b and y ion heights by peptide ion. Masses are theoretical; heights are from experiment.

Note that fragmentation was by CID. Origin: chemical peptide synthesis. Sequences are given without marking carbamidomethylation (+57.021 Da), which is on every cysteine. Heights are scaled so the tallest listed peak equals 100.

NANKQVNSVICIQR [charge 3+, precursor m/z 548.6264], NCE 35
175.119 4 y1
186.087 3 b2
214.616 1 b4²⁺
278.646 3 b5²⁺
288.650 8 y4²⁺
300.130 2 b3
303.178 10 y2
328.180 2 b6²⁺
345.192 30 y5²⁺
385.201 7 b7²⁺
394.726 9 y6²⁺
416.262 18 y3
428.225 6 b4
428.717 15 b8²⁺
438.242 6 y7²⁺
478.251 41 b9²⁺
495.263 13 y8²⁺
534.793 23 b10²⁺
556.284 3 b5
576.292 60 y4
608.827 4 y10²⁺
614.809 8 b11²⁺
655.352 13 b6
671.351 12 b12²⁺
672.874 12 y11²⁺
689.376 100 y5
729.896 15 y12²⁺
735.380 11 b13²⁺
765.414 9 y13²⁺
769.395 7 b7
788.445 9 y6
856.427 6 b8
875.477 7 y7
955.496 12 b9
989.520 1 y8
1068.580 2 b10

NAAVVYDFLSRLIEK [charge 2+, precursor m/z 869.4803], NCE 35
257.124 12 b3
276.155 9 y2
356.193 21 b4
389.239 7 y3
429.774 5 y7²⁺
455.261 14 b5
502.324 10 y4
503.308 4 y8²⁺
618.325 11 b6
642.353 7 y10²⁺
658.425 11 y5
675.364 5 b12²⁺
691.888 16 y11²⁺
731.906 15 b13²⁺
733.352 42 b7
741.422 32 y12²⁺
745.457 35 y6
776.940 49 y13²⁺
796.428 37 b14²⁺
812.459 20 y14²⁺
858.541 19 y7
880.420 7 b8
993.504 11 b9
1005.609 86 y8
1080.536 7 b10
1120.636 35 y9
1236.637 35 b11
1283.699 100 y10
1349.721 26 b12
1382.768 49 y11
1462.805 72 b13
1481.836 16 y12
1552.873 5 y13
1591.848 38 b14

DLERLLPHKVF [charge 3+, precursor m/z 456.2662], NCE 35
166.086 4 y1
229.118 3 b2
265.658 2 y4²⁺
314.184 49 y5²⁺
370.719 15 b6²⁺
393.250 6 y3
419.245 5 b7²⁺
427.268 3 y7²⁺
487.775 6 b8²⁺
505.319 5 y8²⁺
514.262 7 b4
530.309 8 y4
551.822 10 b9²⁺
569.840 15 y9²⁺
601.356 23 b10²⁺
626.382 3 y10²⁺
627.346 100 b5
740.430 24 b6

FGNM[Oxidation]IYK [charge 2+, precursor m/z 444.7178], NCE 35
147.113 28 y1
205.097 29 b2
310.176 69 y2
319.140 7 b3
342.673 7 y5²⁺
371.184 5 y6²⁺
423.260 24 y3
466.175 14 b4
570.296 14 y4
579.260 22 b5
684.339 79 y5
741.360 100 y6
742.323 64 b6

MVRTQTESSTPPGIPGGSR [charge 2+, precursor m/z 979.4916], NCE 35
376.194 1 y4
387.217 6 b3
469.756 1 y10²⁺
473.247 38 y5
488.265 7 b4
586.331 4 y6
616.324 3 b5
621.310 1 y13²⁺
643.352 6 y7
671.833 1 y14²⁺
717.371 10 b6
735.863 3 y15²⁺
740.405 8 y8
743.372 3 b14²⁺
820.409 19 b16²⁺
837.458 100 y9
846.414 38 b7
864.437 12 y17²⁺
913.971 12 y18²⁺
933.446 10 b8
938.505 28 y10
1020.478 7 b9
1025.537 14 y11
1112.569 53 y12
1121.526 42 b10
1241.612 8 y13
1315.631 1 b12
1342.660 12 y14
1372.653 6 b13
1470.718 6 y15
1485.737 51 b14
1571.766 18 y16
1783.864 3 b18

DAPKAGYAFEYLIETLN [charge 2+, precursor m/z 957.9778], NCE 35
347.193 5 y3
412.219 3 b4
476.235 13 y4
483.256 3 b5
540.278 2 b6
589.319 15 y5
607.280 3 b11²⁺
663.822 16 b12²⁺
702.403 7 y6
703.341 11 b7
720.364 31 b13²⁺
774.378 10 b8
784.885 16 b14²⁺
816.419 2 y14²⁺
835.409 71 b15²⁺
864.946 57 y15²⁺
865.467 100 y7
891.951 67 b16²⁺
900.464 7 y16²⁺
921.446 13 b9
994.509 5 y8
1050.489 18 b10
1141.578 10 y9
1212.615 3 y10
1213.552 20 b11
1326.636 25 b12
1439.721 41 b13
1503.737 2 y13
1568.763 16 b14
1669.811 5 b15